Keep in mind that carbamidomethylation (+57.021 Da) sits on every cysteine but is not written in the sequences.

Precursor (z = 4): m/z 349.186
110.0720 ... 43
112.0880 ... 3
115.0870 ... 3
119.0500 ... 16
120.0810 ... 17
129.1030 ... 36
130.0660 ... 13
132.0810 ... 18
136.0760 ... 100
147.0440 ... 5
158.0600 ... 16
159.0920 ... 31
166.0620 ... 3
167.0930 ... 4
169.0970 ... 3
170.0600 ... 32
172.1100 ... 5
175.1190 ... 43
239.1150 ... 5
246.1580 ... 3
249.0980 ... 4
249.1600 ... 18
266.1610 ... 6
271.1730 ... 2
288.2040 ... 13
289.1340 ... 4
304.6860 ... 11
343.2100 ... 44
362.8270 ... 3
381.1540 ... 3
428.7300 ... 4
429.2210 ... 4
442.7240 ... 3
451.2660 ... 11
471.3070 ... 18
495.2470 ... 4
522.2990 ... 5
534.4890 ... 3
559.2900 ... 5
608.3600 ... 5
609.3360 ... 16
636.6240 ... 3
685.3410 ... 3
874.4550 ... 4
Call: YIKDQHSAYLR - secure, 99%
Molecular formula: C63H96N18O18
Calculated mass: 1392.7150 Da
Matched intensity: 47%
Bond coverage: 8 of 10
Neutral mass: 1392.715 Da
Order not shown by the fragments: Y1-I2, Q5-H6
What each peak is:
| m/z | ion |
|---|---|
| 136.0760 | Y immonium |
| 175.1190 | y1 |
| 110.0720 | H immonium |
| 249.1600 | a2 |
| 609.3360 | y5 |
| 288.2040 | y2 |
| 451.2660 | y3 |
| 522.2990 | y4 |
| 559.2900 | y9^2 |
| 874.4550 | y7 |
| 429.2210 | y7-NH3^2 |
| 495.2470 | y8^2 |
| 428.7300 | y7-H2O^2 |
| 112.0880 | R-NH3 immonium |
| 381.1540 | internal-DQH |
| 271.1730 | y2-NH3 |

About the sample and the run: The analysed material came from Neurospora crassa. Conditions of this sample: strain: FGSC 2489; genotype: wild type; medium: Vogel's salts, pre-grown on 2% sucrose; treatment: cellobiose; dose: 0.5%; time: 2 minute. Proteins were subjected to digestion with trypsin. Tandem mass spectra were obtained on Q Exactive.